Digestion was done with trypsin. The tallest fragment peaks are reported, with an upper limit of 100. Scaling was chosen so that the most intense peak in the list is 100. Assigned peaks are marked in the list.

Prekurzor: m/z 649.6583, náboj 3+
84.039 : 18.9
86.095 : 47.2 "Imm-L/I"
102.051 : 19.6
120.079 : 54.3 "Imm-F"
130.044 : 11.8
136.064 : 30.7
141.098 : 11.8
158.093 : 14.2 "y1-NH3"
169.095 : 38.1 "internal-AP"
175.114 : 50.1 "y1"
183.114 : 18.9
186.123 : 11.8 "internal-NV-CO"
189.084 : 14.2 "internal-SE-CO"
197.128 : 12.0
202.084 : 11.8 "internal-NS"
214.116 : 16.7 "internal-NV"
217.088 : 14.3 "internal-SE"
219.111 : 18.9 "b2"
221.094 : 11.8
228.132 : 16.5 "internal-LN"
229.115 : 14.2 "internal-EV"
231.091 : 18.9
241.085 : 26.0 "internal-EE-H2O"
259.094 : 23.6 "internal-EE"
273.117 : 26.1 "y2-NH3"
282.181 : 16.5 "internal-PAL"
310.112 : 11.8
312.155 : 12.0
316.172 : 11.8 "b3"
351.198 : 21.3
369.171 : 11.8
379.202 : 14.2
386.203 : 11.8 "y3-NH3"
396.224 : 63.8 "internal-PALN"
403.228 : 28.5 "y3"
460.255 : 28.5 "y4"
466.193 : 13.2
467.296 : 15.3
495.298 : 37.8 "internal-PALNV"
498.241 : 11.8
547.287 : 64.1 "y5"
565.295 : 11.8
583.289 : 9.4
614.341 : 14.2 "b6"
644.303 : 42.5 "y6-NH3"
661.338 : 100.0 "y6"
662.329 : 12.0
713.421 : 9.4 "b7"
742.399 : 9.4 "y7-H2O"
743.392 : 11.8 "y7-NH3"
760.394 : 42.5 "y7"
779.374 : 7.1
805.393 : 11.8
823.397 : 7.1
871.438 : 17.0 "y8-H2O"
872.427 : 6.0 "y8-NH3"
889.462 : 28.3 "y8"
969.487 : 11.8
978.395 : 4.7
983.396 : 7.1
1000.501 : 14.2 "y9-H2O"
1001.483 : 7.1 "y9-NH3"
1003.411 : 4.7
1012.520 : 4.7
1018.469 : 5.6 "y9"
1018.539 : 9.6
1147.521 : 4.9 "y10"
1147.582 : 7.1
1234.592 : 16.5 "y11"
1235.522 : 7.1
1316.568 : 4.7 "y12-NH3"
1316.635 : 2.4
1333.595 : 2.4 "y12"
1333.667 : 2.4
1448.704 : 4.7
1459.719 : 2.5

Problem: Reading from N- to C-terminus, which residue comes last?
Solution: Arginine, symbol R.

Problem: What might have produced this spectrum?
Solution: FAPALNVSEEEVNSGLDR 99%

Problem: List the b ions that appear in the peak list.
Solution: b2, b3, b6 and b7.

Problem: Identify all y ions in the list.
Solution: y1, y3, y4, y5, y6, y7, y8, y9, y10, y11 and y12.

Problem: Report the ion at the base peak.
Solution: The ion y6 accounts for m/z 661.338: the last 6 residues (NSGLDR), charge 1+.

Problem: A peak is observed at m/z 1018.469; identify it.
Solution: m/z 1018.469 is labelled y9, which refers to the last 9 residues (EEVNSGLDR), charge 1+.